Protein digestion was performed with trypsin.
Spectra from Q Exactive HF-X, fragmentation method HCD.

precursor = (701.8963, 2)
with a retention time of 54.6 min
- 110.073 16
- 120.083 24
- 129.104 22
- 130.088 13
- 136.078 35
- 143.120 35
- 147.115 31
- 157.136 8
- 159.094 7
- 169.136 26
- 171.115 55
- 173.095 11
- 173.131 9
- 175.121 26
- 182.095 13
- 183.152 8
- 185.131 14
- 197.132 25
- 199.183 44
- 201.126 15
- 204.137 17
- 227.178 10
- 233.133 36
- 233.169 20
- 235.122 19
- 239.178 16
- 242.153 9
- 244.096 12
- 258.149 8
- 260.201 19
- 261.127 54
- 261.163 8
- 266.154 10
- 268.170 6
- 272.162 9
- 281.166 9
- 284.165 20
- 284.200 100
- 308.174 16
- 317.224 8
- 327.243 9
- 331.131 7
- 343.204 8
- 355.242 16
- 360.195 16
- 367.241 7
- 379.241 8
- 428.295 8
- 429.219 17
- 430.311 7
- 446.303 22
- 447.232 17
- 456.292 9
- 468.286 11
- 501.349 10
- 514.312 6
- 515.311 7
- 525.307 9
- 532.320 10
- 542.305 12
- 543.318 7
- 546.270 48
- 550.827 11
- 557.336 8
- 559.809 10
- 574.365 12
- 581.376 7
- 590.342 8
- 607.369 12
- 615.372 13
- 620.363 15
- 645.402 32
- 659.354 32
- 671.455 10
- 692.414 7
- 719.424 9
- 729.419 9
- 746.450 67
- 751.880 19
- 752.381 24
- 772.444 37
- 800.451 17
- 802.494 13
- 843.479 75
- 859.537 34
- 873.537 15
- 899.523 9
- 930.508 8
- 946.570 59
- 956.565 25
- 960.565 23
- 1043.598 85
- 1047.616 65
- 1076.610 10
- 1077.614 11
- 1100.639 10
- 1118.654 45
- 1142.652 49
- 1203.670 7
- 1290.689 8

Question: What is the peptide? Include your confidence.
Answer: YPVSIALLGQADR, 99%

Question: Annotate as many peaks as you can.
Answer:
mz,ion
136.078,immonium Y
175.121,y1
233.133,a2
261.127,b2
266.154,PVS-H2O internal
272.162,SIA internal
284.165,PVS internal
284.200,LLG internal
360.195,b3
429.219,b4-H2O
447.232,b4
468.286,PVSIA internal
542.305,b5-H2O
546.270,y5
581.376,PVSIAL internal
620.363,y12 2+
659.354,y6
772.444,y7
843.479,y8
956.565,y9
1043.598,y10